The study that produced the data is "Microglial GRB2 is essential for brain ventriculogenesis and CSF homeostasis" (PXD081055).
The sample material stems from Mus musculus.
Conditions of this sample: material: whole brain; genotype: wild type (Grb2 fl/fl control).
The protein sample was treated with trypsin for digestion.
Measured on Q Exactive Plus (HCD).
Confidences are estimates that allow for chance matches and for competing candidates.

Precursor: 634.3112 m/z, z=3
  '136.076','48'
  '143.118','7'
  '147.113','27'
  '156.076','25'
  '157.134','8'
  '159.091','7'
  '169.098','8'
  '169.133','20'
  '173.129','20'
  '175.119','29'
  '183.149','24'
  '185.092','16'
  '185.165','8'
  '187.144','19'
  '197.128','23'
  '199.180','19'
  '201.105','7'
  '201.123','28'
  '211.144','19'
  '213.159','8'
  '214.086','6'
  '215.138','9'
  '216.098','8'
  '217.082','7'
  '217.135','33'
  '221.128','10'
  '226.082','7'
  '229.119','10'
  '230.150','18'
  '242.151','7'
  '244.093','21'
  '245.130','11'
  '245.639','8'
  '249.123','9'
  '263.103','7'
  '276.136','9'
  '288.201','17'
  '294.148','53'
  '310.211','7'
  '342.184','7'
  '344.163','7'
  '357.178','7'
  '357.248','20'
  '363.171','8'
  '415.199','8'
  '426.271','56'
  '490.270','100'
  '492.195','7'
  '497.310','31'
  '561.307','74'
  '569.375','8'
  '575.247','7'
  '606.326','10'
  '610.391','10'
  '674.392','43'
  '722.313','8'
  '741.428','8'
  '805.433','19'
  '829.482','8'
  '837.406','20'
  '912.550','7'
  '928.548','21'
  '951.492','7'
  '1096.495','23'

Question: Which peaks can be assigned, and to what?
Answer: 147.113 y1+ +K; 294.148 y2+ +M(ox); 490.270 y4+ +PV; 245.639 y4++; 561.307 y5+ +A; 674.392 y6+ +I; 805.433 y7+ +M; 276.136 b3+ +AGF; 363.171 b4+ +S; 1096.495 b10+; 230.150 y2-CH4SO+; 426.271 y4-CH4SO+; 497.310 y5-CH4SO+; 610.391 y6-CH4SO+; 575.247 b6-H2O+; 722.313 b7-H2O+; 344.163 internal PVM(ox); 357.178 internal LNE; 415.199 internal APVM(ox)

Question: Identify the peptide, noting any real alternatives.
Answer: AGFSETFLNEMIAPVM(ox)K (almost certain)